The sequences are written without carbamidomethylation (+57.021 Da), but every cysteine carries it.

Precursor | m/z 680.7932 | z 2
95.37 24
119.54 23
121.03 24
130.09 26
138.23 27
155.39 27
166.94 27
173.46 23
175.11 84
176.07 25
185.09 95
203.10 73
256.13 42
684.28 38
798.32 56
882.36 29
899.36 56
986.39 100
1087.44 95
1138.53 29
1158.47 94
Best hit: TTATSTNCAYDR, probability 0.99
Modifications: only the fixed ones
Mass error: -0.5 ppm
Matched intensity: 72%
Bond coverage: 6 of 11
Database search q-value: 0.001
Observed mass: 1359.572 Da
Order not shown by the fragments: C8-R12
Fragment annotation:
684.28	y5
798.32	y6
899.36	y7
986.39	y8
1087.44	y9
1158.47	y10
203.10	b2
185.09	b2-H2O
256.13	b3-H2O
175.11	a2

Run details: Sample details: organism: bacterioplankton community (unclassified bacteria); material: seawater, 0.2-3 µm filter fraction (free-living bacteria); setting: coastal North Sea, 1 m depth, spring phytoplankton bloom; time: sampling day 7; time of day: 9 pm (late); fraction: gel slice 19. Digestion: trypsin. Fragmentation was carried out by HCD, with Q Exactive as the instrument.